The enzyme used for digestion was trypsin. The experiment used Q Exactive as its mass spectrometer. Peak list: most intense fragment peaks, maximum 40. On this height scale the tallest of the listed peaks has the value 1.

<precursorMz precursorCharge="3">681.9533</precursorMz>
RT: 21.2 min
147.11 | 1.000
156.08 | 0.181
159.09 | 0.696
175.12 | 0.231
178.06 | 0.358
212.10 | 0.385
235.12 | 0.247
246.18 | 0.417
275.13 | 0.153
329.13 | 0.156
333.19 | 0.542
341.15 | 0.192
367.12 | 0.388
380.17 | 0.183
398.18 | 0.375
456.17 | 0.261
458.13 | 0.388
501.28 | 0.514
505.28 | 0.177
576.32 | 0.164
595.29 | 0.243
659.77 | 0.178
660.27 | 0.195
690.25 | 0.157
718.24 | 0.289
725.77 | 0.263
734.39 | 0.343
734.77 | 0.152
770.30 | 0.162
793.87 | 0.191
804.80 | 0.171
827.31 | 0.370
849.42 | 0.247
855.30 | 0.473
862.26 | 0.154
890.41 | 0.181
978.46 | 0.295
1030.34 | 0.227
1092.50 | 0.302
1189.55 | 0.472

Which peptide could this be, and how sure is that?
* C[Carbamidomethyl]C[Carbamidomethyl]HPYHPNEDGTAC[Carbamidomethyl]VVK: firm, 99%

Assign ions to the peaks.
147.11 y1; 212.10 int PN; 235.12 int HP; 246.18 y2; 341.15 int PNE; 398.18 int HPY; 456.17 int PNED; 458.13 b3; 505.28 y4; 576.32 y5; 595.29 y11^2; 718.24 b5; 725.77 b12-18^2; 734.39 y7; 734.77 b12^2; 770.30 b13^2; 793.87 y14^2; 827.31 a6; 849.42 y8; 855.30 b6; 978.46 y9; 1092.50 y10; 1189.55 y11

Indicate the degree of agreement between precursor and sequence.
With a calculated m/z of 681.9538, the error comes to -0.8 ppm.